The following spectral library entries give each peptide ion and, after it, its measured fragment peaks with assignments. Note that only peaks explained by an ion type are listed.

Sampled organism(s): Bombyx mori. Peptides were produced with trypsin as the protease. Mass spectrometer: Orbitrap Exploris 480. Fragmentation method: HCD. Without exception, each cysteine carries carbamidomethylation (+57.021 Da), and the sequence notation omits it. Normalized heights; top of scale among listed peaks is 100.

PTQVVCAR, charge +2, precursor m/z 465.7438
101.071 | 25 = imm(Q)
112.087 | 3 = imm(R-NH3)
133.043 | 6 = imm(C(cam))
158.093 | 4 = y1-NH3+
171.113 | 63 = a2+
175.119 | 21 = y1+
181.097 | 14 = b2-H2O+
199.108 | 26 = b2+
200.140 | 5 = int. QV-CO
212.103 | 4 = int. TQ-H2O
228.136 | 4 = int. QV
230.114 | 18 = int. TQ
246.157 | 7 = y2+
260.107 | 4 = int. VC
309.156 | 23 = b3-H2O+
327.166 | 15 = b3+
329.182 | 6 = int. TQV
389.161 | 14 = y3-NH3+
398.241 | 3 = a4+
406.188 | 24 = y3+
426.236 | 5 = b4+
488.230 | 6 = y4-NH3+
505.256 | 61 = y4+
604.324 | 84 = y5+
715.358 | 23 = y6-NH3+
732.383 | 99 = y6+
815.420 | 7 = y7-H2O+
833.431 | 100 = y7+
Confidence: 99%

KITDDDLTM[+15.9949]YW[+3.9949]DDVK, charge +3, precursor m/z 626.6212
159.092 | 11 = imm(W)
187.145 | 16 = int. IT-CO
197.130 | 11 = int. IT-H2O
215.139 | 19 = int. IT
217.080 | 9 = int. TD
246.182 | 88 = y2+
249.091 | 16 = int. TM[+15.9949]
354.145 | 11 = int. YW[+3.9949]
361.209 | 20 = y3+
421.137 | 11 = int. W[+3.9949]DD
442.722 | 13 = b8-H2O++
447.135 | 26 = int. TDDD
458.266 | 12 = b4+
476.235 | 39 = y4+
573.289 | 18 = b5+
584.196 | 15 = int. YW[+3.9949]DD
649.286 | 23 = y5-NH3+
666.311 | 40 = y5+
670.307 | 14 = b6-H2O+
688.317 | 100 = b6+
773.407 | 22 = a7+
801.402 | 36 = b7+
829.375 | 78 = y6+
884.438 | 37 = b8-H2O+
902.454 | 21 = b8+
912.414 | 33 = y7-CH4SO+
976.409 | 26 = y7+
1013.465 | 16 = y8-CH4SO+
1077.461 | 9 = y8+
Confidence: 90%